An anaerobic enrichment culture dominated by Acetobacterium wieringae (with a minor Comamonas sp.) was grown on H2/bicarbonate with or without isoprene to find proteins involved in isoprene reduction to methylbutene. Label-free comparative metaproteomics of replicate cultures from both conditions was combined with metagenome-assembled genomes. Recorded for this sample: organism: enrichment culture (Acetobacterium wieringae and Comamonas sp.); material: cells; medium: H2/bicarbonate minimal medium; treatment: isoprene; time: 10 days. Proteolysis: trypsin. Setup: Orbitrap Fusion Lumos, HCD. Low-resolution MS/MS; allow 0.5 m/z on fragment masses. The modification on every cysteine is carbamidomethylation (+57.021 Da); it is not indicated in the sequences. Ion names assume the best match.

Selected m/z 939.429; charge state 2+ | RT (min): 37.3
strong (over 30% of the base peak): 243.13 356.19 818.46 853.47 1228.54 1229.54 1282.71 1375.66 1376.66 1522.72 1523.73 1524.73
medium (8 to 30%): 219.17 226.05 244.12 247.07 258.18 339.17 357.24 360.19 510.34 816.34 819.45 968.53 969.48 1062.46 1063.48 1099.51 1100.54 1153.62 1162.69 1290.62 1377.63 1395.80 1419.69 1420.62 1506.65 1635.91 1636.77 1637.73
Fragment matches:
- b2-NH3, 226.05
- b2, 243.13
- b3-NH3, 339.17
- b3, 356.19
- b3 isotope, 357.24
- y4, 510.34
- y13++, 818.46
- y7, 853.47
- y8, 968.53
- y8 isotope, 969.48
- y9, 1099.51
- y9 isotope, 1100.54
- y10, 1228.54
- y10 isotope, 1229.54
- y11, 1375.66
- y11 isotope, 1376.66
- y12, 1522.72
- y12 isotope, 1523.73
- y13, 1635.91
- y13 isotope, 1636.77
Peptide matches:
  NQIFFEMDNTQFTSR | confident
Monoisotopic mass: 1876.8414 Da
Matched intensity: 67%
Bond coverage: 8 of 14
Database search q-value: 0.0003